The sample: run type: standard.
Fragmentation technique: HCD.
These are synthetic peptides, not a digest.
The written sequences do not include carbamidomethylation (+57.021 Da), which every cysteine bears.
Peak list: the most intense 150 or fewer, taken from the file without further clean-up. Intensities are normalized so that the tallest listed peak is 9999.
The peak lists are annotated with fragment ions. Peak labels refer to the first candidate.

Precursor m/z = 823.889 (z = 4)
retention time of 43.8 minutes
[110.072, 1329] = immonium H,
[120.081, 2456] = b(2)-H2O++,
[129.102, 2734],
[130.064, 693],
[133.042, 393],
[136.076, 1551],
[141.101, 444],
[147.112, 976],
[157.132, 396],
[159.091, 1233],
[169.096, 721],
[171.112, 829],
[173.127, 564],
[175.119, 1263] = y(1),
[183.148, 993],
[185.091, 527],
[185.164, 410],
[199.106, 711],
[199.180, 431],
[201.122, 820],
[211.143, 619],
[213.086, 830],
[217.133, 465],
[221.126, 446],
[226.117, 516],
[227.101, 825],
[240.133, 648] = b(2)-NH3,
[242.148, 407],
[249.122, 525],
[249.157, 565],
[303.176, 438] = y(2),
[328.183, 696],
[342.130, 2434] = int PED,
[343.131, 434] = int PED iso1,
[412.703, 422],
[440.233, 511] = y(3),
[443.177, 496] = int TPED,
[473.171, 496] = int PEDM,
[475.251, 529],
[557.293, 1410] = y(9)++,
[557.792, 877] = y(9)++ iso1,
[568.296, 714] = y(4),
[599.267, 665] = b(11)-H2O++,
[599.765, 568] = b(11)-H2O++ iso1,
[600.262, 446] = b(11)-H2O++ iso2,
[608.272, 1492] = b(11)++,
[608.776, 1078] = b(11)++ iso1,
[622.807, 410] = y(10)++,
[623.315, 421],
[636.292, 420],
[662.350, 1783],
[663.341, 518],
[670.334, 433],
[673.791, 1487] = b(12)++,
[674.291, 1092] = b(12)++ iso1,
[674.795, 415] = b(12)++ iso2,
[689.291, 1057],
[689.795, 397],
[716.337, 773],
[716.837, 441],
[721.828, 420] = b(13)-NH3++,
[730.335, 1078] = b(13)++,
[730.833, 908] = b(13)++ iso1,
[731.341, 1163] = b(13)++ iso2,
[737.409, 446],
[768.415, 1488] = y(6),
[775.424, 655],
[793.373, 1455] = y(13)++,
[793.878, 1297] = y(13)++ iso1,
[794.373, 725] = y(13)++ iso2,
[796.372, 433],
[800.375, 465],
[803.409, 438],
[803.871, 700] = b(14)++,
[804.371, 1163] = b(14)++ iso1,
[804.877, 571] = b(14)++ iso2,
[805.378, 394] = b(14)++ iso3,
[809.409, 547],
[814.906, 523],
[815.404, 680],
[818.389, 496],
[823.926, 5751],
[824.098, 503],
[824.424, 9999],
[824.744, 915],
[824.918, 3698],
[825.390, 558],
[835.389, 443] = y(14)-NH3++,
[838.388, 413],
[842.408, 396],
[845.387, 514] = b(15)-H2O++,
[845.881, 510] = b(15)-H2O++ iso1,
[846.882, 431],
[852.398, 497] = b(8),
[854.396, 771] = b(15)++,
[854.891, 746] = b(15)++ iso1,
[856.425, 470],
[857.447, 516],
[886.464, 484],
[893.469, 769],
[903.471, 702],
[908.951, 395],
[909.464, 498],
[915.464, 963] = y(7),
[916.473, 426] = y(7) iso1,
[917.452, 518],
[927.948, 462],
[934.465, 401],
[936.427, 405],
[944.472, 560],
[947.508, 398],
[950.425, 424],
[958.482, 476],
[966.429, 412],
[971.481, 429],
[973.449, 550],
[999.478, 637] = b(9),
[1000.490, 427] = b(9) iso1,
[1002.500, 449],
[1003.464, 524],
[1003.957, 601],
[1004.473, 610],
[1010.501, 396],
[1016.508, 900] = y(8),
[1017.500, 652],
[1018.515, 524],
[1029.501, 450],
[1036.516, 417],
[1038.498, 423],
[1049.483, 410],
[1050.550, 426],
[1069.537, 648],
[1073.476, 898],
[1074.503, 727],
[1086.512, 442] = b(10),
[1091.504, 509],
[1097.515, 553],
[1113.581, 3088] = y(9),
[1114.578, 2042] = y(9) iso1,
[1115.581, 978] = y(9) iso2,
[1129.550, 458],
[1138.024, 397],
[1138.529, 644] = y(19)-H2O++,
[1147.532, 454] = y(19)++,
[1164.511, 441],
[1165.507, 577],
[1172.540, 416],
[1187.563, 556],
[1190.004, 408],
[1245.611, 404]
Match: KQGSQEGHFSEMIFTPEDMPTFSIQHQR
Estimated confidence: 99%
Mods: none | Theoretical neutral mass: 3291.5077 Da | Share of listed intensity explained: 38% | Cleavages seen: 17 of 27 | Observed mass: 3291.527 Da